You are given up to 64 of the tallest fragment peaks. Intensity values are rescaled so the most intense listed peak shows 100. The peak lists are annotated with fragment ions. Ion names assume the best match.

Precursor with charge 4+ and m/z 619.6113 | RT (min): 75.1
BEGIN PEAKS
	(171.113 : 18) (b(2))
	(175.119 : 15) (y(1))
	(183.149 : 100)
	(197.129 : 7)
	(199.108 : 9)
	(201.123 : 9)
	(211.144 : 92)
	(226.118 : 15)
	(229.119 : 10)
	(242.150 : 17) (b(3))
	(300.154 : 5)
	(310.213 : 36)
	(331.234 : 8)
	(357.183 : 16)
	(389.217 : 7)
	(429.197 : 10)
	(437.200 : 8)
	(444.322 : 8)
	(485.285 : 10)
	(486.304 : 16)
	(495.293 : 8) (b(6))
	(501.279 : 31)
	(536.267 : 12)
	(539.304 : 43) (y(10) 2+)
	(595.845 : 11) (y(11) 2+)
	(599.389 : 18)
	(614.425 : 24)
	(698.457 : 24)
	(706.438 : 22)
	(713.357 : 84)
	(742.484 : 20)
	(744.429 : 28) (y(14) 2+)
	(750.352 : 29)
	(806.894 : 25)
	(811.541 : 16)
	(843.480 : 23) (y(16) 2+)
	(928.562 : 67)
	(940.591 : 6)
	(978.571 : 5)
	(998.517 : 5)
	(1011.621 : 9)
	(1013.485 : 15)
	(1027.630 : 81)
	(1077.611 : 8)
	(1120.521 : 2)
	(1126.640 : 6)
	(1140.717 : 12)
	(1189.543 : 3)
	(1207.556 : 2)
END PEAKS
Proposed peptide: VAAPVGPVVPTPTVLPMGAPVPRPR
ID confidence: 0.90
Error: -1.4 ppm | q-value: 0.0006 | Protein's organism: Mus musculus | Neutral mass: 2474.416 Da | Order taken from the database: V1-A2, P4-G6, P7-V9, P10-T11, P12-V14, P16-P24
Likely interfering peptide: IDAELVLPTIR [z=2] - 229.119 b(2); 300.154 b(3); 429.197 b(4); 486.304 y(4); 599.389 y(5); 698.457 y(6); 811.541 y(7); 1011.621 y(9)

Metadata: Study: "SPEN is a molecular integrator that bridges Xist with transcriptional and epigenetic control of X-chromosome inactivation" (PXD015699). Organism of origin: Mus musculus. Sample details: material: nuclear extract; extract: GFP-trap immunoprecipitate. Protein cleavage by trypsin. MS/MS on Q Exactive HF-X, fragmentation by HCD.